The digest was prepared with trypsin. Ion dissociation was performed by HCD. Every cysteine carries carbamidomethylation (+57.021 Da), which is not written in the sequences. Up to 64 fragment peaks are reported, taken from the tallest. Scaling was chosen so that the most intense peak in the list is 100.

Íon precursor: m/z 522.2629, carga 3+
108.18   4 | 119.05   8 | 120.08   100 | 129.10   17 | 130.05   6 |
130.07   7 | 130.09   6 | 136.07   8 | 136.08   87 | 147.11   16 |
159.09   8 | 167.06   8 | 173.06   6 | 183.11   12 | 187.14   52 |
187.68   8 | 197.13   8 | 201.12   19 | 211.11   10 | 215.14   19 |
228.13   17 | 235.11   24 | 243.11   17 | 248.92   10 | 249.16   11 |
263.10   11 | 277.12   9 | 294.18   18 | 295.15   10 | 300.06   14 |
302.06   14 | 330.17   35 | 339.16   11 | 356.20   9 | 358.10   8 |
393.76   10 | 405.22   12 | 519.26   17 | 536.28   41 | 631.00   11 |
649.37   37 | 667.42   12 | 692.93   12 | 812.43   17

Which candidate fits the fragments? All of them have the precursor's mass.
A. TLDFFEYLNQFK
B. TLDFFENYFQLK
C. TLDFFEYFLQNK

TLDFFEYLNQFK, candidate A.

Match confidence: near certain
Peaks accounted for: y1 147.11; y2 294.18; y4 536.28; y5 649.37; y6 812.43; b2 215.14; b3 330.17; y1-H2O 129.10; y1-NH3 130.09; b2-H2O 197.13; a2 187.14; LN internal 228.13; DF-CO internal 235.11; NQ internal 243.11; DF internal 263.10; FE internal 277.12; LNQ internal 356.20; imm. F 120.08; imm. Y 136.08